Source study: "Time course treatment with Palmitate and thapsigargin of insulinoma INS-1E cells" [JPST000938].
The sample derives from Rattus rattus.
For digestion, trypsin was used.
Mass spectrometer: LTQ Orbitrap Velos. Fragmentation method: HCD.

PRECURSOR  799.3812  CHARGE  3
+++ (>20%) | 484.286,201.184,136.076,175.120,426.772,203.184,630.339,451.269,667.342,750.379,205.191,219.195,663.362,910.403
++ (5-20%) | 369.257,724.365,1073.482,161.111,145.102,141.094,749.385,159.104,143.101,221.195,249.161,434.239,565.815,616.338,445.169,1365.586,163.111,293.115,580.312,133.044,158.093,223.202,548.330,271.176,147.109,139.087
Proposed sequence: [iTRAQ8plex]-K[iTRAQ8plex]DDYEYC[Carbamidomethyl]M[Oxidation]SEYLR (firm, 99%)
Molecular formula: C90[13C]14H158N24[15N]2O34S2
Backbone bonds with an ion: 9 of 12
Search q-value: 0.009
Source protein: Geranylgeranyl transferase type-2 subunit beta (Rabggtb, Q08603)
Location: 34-46
Measured neutral mass: 2395.122 Da
Stretches of unproven order: Y6-M8, Y11-L12
Peak labels: 175.120 (y1+); 451.269 (y3+); 580.312 (y4+); 667.342 (y5+); 369.257 (b1++); 426.772 (b2++); 484.286 (b3++); 565.815 (b4++); 630.339 (b5++); 158.093 (y1-NH3+); 271.176 (y2-NH3+); 434.239 (y3-NH3+); 750.379 (y6-CH4SO+); 910.403 (y7-CH4SO+); 1073.482 (y8-CH4SO+); 1365.586 (y10-CH4SO+); 293.115 (YE internal); 133.044 (immonium C(cam)); 136.076 (immonium Y)